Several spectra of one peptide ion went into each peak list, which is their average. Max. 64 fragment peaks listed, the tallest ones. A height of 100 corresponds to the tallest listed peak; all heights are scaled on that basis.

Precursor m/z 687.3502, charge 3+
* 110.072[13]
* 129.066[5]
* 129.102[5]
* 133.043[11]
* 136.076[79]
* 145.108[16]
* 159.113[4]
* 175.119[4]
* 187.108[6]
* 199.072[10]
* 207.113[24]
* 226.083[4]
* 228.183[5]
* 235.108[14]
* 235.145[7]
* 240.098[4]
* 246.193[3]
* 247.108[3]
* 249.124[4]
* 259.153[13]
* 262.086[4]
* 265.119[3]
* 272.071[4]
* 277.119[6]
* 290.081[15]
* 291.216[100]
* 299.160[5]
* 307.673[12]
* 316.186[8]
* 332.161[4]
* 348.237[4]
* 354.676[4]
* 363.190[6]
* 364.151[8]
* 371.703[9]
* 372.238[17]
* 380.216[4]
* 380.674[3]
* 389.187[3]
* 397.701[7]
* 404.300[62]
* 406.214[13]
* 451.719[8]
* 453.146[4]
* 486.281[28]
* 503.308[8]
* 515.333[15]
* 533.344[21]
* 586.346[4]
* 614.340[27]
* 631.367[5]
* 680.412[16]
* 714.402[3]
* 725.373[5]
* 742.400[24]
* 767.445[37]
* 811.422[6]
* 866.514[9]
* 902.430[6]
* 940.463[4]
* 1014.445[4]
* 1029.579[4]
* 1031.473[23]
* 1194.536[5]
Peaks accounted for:
y1	291.216
immonium Y	136.076
y2	404.300
y5	767.445
b3	486.281
b4	614.340
int. SF-CO	207.113
b5	742.400
b7	1031.473
y3	533.344
b2	372.238
y4	680.412
tag ion	145.108
int. C[Carbamidomethyl]E	290.081
y3-H2O	515.333
int. SF	235.108
b1	259.153
immonium C(cam)	133.043
y6	866.514
int. SFE	364.151
b6	902.430
int. FE	277.119
int. VS	187.108
b8	1194.536
b5-NH3	725.373
int. C[Carbamidomethyl]E-H2O	272.071
int. FE-CO	249.124
int. C[Carbamidomethyl]E-CO	262.086
a4	586.346
int. C[Carbamidomethyl]EY	453.146
int. VS-CO	159.113
b7-NH3	1014.445
y7	1029.579
a5	714.402
Proposed sequence: [iTRAQ4plex]-NLNQQC[Carbamidomethyl]EYVSFEIK[iTRAQ4plex] (prob. 0.99)
PTMs: an iTRAQ 4-plex tag on the N-terminus, carbamidomethylation on C6 and an iTRAQ 4-plex tag on K14; Formula: C85[13C]6H142N22[15N]2O28S; Share of listed intensity explained: 78%; Cleavages seen: 13 of 13

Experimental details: Sample from Plasmodium falciparum. Fragmentation = HCD.